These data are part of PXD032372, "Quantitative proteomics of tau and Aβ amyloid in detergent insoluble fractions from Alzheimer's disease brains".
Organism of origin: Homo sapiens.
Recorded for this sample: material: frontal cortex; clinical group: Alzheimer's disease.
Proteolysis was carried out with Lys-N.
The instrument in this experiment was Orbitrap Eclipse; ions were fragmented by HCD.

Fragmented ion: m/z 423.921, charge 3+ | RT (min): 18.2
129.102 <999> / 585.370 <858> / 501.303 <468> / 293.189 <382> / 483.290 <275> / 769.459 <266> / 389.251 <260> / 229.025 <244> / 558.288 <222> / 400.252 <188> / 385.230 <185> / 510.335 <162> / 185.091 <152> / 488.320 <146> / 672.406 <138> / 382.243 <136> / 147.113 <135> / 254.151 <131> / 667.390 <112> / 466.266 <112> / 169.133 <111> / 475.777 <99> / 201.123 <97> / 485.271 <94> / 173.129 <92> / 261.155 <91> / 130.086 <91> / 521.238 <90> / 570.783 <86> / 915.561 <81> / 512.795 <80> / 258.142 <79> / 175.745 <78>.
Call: KATVTPSPVKGKG
Assignment confidence: 0.99
Alternative assignments: none in contention
Matched intensity: 55%
Backbone bonds with an ion: 7 of 12
Protein: Nuclear ubiquitous casein and cyclin-dependent kinase substrate 1 (NUCKS1, Q9H1E3)
Organism: Homo sapiens
Order not shown by the fragments: K1-V4, G11-G13
Peak labels:
129.102 <999> "?" / 585.370 <858> "y(6)" / 501.303 <468> "b(5)" / 293.189 <382> "y(6)++" / 483.290 <275> "b(5)-H2O" / 769.459 <266> "y(8)" / 389.251 <260> "y(4)" / 229.025 <244> "?" / 558.288 <222> "?" / 400.252 <188> "b(4)" / 385.230 <185> "y(8)++" / 510.335 <162> "?" / 185.091 <152> "internal-PS" / 488.320 <146> "y(5)" / 672.406 <138> "y(7)" / 382.243 <136> "b(4)-H2O" / 147.113 <135> "?" / 254.151 <131> "?" / 667.390 <112> "?" / 466.266 <112> "?" / 169.133 <111> "?" / 475.777 <99> "?" / 201.123 <97> "internal-TV" / 485.271 <94> "?" / 173.129 <92> "internal-TV-CO" / 261.155 <91> "y(3)" / 130.086 <91> "?" / 521.238 <90> "?" / 570.783 <86> "?" / 915.561 <81> "?" / 512.795 <80> "?" / 258.142 <79> "?" / 175.745 <78> "?".